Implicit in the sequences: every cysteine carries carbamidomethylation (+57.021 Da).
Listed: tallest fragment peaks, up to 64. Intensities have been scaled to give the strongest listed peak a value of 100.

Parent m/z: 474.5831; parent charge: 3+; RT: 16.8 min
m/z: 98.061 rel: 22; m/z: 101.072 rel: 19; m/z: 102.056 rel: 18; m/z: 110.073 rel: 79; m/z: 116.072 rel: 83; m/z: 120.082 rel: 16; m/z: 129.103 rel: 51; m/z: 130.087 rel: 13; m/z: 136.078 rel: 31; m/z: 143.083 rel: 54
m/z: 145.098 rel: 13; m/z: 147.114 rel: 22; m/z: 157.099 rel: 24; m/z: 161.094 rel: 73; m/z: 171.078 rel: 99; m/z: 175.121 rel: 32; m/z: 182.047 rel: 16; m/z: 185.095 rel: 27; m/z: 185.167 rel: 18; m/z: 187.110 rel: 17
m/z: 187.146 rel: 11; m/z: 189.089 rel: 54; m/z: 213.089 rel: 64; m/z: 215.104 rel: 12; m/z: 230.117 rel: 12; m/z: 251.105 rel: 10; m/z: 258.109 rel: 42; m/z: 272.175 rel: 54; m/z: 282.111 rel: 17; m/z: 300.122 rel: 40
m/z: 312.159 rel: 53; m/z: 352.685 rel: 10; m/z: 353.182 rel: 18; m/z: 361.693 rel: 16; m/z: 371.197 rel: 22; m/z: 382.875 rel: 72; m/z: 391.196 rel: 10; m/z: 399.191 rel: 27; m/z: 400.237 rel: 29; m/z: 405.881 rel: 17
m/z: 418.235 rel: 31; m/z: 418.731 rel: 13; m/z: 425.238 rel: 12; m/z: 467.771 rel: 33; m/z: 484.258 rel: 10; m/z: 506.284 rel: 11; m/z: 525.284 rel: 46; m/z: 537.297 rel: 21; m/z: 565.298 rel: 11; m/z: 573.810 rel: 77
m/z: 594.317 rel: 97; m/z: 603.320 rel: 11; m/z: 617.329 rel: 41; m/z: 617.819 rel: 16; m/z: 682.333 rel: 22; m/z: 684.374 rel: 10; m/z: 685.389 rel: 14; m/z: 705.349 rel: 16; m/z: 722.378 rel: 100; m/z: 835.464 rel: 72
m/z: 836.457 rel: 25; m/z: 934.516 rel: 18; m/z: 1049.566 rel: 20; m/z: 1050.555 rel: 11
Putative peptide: STSPDVIQGHQPR, 99%
Calculated mass: 1420.7059 Da
Error: +15.2 ppm
Share of listed intensity explained: 70%
Backbone bonds with an ion: 11 of 12
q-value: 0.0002
Species: Homo sapiens
Neutral mass: 1420.727 Da
Fragment assignments: 101.07 [imm Q]; 110.07 [imm H]; 157.10 [SP-28 internal]; 161.09 [a2]; 171.08 [b2-18]; 175.12 [y1]; 185.10 [SP internal]; 187.11 [DV-28 internal]; 189.09 [b2]; 213.09 [PD internal]; 215.10 [DV internal]; 258.11 [b3-18]; 272.18 [y2]; 282.11 [SPD-18 internal]; 300.12 [SPD internal]; 312.16 [PDV internal]; 353.18 [y6-17^2]; 361.69 [y6^2]; 382.88 [y10^3]; 399.19 [SPDV internal]; 400.24 [y3]; 418.24 [y7^2]; 467.77 [y8^2]; 525.28 [y9^2]; 537.30 [y4]; 565.30 [y10-17^2]; 573.81 [y10^2]; 594.32 [y5]; 617.33 [y11^2]; 705.35 [y6-17]; 722.38 [y6]; 835.46 [y7]; 1049.57 [y9]

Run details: The analysed material came from Homo sapiens. Recorded for this sample: strain: HK-2; material: cells. Digestion: trypsin. Instrument used: Q Exactive. Fragmentation used: HCD.